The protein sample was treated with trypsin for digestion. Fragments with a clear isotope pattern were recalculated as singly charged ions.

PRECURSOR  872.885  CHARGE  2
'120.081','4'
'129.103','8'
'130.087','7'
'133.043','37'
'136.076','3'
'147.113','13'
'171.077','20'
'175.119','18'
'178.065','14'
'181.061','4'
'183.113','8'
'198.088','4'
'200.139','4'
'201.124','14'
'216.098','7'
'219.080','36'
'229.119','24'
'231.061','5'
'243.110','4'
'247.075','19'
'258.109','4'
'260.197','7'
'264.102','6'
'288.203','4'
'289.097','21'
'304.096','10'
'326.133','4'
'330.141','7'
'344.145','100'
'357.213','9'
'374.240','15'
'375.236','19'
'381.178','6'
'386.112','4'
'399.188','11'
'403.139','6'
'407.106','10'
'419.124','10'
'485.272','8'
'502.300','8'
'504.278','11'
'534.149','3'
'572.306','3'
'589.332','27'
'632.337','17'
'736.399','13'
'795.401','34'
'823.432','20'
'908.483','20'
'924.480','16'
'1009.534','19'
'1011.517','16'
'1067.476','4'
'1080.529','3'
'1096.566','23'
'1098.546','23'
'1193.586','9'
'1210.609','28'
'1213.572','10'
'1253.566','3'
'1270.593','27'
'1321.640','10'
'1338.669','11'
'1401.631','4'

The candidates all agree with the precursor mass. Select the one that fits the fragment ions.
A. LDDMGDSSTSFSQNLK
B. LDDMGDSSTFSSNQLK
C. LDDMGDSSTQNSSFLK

A, LDDMGDSSTSFSQNLK. b and y ions that find a matching peak: 15 for A, 13 for B and 11 for C.

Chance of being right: 99%
Peak identities: 120.081 (imm(F)) | 129.103 (y1-H2O) | 130.087 (y1-NH3) | 147.113 (y1) | 198.088 (int(SQ-H2O)) | 201.124 (a2) | 216.098 (int(SQ)) | 219.080 (int(DM-CO)) | 229.119 (b2) | 231.061 (int(DD)) | 243.110 (int(QN)) | 247.075 (int(DM)) | 260.197 (y2) | 304.096 (int(DMG)) | 326.133 (b3-H2O) | 330.141 (int(SQN)) | 344.145 (b3) | 357.213 (y3-NH3) | 374.240 (y3) | 419.124 (int(DDMG)) | 485.272 (y4-NH3) | 502.300 (y4) | 572.306 (y5-NH3) | 589.332 (y5) | 736.399 (y6) | 823.432 (y7) | 924.480 (y8) | 1011.517 (y9) | 1080.529 (y10-H2O) | 1098.546 (y10) | 1213.572 (y11) | 1253.566 (y12-NH3) | 1270.593 (y12) | 1401.631 (y13)